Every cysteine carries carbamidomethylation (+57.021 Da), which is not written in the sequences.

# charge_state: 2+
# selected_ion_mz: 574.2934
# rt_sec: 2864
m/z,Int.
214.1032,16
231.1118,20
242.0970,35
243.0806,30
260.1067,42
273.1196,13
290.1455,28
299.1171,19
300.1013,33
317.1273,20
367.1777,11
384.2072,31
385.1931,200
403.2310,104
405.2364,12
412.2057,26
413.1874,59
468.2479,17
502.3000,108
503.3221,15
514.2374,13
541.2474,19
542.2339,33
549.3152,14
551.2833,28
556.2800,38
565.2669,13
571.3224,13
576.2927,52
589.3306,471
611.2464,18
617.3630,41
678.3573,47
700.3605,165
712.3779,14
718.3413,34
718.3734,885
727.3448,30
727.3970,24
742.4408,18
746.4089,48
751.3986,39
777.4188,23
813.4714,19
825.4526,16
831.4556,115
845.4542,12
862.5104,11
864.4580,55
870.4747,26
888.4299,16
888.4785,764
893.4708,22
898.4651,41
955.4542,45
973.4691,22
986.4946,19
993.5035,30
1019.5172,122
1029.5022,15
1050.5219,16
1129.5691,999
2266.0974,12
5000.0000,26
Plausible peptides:
1. QMGIESVIDR	very high
Mods: none; Neutral mass: 1146.572 Da; Residues the ladder does not order: none
Fragment assignments:
ion	m/z
y2	290.1455
y3	403.2310
y4	502.3000
y5	589.3306
y6	718.3734
y7	831.4556
y8	888.4785
y9	1019.5172
b2	260.1067
b3	317.1273
b9	973.4691
y2-NH3	273.1196
y5-H2O	571.3224
y6-H2O	700.3605
y8-H2O	870.4747
b2-H2O	242.0970
b2-NH3	243.0806
b3-H2O	299.1171
b3-NH3	300.1013
b4-H2O	412.2057
b4-NH3	413.1874
b5-H2O	541.2474
b5-NH3	542.2339
b7-H2O	727.3448
b9-H2O	955.4542

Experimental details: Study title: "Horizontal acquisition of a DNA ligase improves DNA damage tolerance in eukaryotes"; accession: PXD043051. Origin (species): Adineta vaga. Sample details: material: whole animal soluble protein extract. Proteolytic enzyme: trypsin. Source instrument: timsTOF Pro.